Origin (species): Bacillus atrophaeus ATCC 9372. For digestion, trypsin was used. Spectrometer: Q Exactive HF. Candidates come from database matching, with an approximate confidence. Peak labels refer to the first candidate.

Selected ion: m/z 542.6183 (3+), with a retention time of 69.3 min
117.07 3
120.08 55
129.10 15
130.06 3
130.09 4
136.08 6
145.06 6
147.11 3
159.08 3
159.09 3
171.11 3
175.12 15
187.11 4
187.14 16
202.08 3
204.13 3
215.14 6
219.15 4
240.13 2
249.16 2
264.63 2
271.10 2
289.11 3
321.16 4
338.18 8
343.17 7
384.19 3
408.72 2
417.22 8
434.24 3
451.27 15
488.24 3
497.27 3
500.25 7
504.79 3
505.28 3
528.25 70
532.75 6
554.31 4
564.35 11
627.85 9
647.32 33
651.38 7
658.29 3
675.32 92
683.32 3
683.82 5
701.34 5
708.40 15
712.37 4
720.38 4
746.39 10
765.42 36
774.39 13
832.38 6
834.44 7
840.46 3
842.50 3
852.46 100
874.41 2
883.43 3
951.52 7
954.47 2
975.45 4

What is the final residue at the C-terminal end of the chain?
Arginine (R).

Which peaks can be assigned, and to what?
y(1) +R (175.12), y(2) +Y (338.18), y(3) +L (451.27), y(4) +I (564.35), y(5) +S (651.38), y(6) +G (708.40), y(7) +G (765.42), y(8) +S (852.46), y(9) +V (951.52), b(3) +RAD (343.17), b(5) +GQ (528.25), b(5)++ (264.63), b(6) +F (675.32), b(7) +V (774.39), y(2)-NH3 (321.16), y(3)-NH3 (434.24), y(8)-H2O (834.44), b(6)-NH3 (658.29), a(5) (500.25), a(6) (647.32), a(7) (746.39), internal-SG-CO (117.07), internal-SG (145.06), internal-VS (187.11), internal-SGG (202.08), internal-SGGS (289.11), immonium F (120.08), immonium Y (136.08)

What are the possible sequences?
RADGQFVSGGSILYR
Match confidence: 0.99